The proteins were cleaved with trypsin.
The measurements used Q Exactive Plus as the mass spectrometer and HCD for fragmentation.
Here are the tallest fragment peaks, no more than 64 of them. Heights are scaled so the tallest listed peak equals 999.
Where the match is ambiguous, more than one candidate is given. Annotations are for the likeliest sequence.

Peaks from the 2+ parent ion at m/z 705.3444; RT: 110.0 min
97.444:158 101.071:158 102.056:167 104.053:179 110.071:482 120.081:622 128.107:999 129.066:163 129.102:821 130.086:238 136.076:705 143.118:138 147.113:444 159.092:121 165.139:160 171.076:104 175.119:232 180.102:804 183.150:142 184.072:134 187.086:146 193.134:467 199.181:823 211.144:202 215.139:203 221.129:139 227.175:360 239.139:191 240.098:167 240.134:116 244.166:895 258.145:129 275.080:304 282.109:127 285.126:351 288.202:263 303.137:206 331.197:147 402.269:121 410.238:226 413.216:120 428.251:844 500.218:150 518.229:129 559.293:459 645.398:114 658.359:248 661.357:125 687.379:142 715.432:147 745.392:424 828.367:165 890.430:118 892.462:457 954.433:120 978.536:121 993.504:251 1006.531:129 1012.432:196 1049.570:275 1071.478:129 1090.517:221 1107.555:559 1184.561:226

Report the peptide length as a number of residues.
12 residues.

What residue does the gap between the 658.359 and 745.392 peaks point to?
Subtraction gives 87.033, which matches the residue mass of serine (S) (87.032).

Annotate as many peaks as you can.
147.113 y1 +K
244.166 y2 +P
331.197 y3 +S
428.251 y4 +P
559.293 y5 +M
658.359 y6 +V
745.392 y7 +S
892.462 y8 +F
993.504 y9 +T
1107.555 y10 +N
303.137 b2 +(ac)-IM(ox)
518.229 b4 +NT
129.102 y1-H2O
130.086 y1-NH3
410.238 y4-H2O
1090.517 y10-NH3
239.139 b2-CH4SO
285.126 b2-H2O
500.218 b4-H2O
128.107 a1
104.053 imm. M
120.081 imm. F

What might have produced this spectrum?
(ac)-IM(ox)NTFSVMPSPK, 85%

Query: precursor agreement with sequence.
The m/z should be 705.3438 in theory, so the error is +0.8 ppm.

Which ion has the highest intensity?
The ion at m/z 128.107 is a1, corresponding to the first residue (I), charge 1+, minus CO.

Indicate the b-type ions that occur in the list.
b2 and b4.